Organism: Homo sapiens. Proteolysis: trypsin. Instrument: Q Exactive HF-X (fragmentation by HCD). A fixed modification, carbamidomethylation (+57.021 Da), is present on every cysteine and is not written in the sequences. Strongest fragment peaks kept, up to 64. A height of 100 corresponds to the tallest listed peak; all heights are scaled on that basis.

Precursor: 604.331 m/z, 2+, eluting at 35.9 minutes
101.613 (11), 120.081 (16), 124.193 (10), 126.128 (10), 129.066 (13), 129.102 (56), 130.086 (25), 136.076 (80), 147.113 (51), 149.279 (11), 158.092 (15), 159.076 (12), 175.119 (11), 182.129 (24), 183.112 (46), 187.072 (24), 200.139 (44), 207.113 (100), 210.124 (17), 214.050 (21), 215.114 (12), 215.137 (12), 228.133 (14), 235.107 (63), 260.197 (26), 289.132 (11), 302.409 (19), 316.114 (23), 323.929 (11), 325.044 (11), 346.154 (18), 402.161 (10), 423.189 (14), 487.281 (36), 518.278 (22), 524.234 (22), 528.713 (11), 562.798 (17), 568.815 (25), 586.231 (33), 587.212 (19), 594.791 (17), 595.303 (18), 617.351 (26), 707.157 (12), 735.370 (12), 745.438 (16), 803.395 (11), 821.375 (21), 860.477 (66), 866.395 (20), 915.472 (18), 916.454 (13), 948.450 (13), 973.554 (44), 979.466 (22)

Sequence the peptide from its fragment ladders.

The precursor at m/z 604.331, charge 2+, has a neutral mass of 1206.647 Da.

y ions in order from the C-terminus, measured from water plus a proton (19.018):
y1 147.113: +128.095 = K
y2 260.197: +113.084 = L/I
y4 518.278: +258.081 = perhaps E + E
y5 617.351: +99.073 = V
y6 745.438: +128.087 = K
y7 860.477: +115.039 = perhaps D
y8 973.554: +113.077 = L/I
Mass difference, last y ion to MH+: 234.10 = a gap consistent with A + Y, or F + S, or H + P

b ladder from the N-terminus, baseline proton = 1.007:
b2 235.107: +234.100 = a gap consistent with A + Y, or F + S, or H + P
b? 948.450: +713.343 = residues left unassigned
Subtract the last b ion from the whole peptide (MH+, less water): 241.19 = a gap consistent with K + L/I

That gives <234.100>L<115.039>KV<258.081>LK; these steps do not settle the rest. L is written for L/I.

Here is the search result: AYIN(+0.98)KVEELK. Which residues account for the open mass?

234.100 = AY (calculated 234.100)
115.039 = N(+0.98) (calculated 115.027)
258.081 = EE (calculated 258.085)
Total: 1206.650 Da calculated, 1206.647 Da from the precursor.

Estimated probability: 0.99
Peak annotations:
147.113 → y1+
260.197 → y2+
518.278 → y4+
617.351 → y5+
745.438 → y6+
860.477 → y7+
973.554 → y8+
487.281 → y8++
568.815 → y9++
235.107 → b2+
948.450 → b8+
129.102 → y1-H2O+
130.086 → y1-NH3+
207.113 → a2+
136.076 → Imm-Y